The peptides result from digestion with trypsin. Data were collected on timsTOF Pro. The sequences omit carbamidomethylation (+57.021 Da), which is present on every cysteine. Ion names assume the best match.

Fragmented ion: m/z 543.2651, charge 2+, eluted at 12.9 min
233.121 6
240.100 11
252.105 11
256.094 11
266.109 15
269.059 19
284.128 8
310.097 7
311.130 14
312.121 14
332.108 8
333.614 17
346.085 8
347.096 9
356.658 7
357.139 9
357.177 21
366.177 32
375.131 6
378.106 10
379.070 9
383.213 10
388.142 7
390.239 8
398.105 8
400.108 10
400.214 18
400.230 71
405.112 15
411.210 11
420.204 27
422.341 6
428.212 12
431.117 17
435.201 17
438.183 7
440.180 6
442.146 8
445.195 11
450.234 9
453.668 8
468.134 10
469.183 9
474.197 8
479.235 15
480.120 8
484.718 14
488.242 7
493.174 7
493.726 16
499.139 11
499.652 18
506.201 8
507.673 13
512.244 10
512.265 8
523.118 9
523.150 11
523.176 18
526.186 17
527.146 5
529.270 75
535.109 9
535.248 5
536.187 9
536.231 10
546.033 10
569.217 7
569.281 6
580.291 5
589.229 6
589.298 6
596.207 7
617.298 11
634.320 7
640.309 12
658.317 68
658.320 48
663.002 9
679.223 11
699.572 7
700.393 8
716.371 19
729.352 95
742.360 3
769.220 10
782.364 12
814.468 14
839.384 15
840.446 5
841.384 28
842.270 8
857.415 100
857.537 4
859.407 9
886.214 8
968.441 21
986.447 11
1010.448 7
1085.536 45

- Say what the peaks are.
  400.230 = y_3 +PQR, 529.270 = y_4 +E, 658.317 = y_5 +E, 729.352 = y_6 +A, 857.415 = y_7 +Q, 986.447 = y_8 +E, 493.726 = y_8^2, 357.177 = b_3 +VEQ, 428.212 = b_4 +A, 512.244 = y_4-NH3, 640.309 = y_5-H2O, 839.384 = y_7-H2O, 420.204 = y_7-H2O^2, 968.441 = y_8-H2O, 484.718 = y_8-H2O^2

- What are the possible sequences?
  1. VEQAEEPQR (99%)

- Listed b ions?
  b3 and b4.

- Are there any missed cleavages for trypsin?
  Count: 0.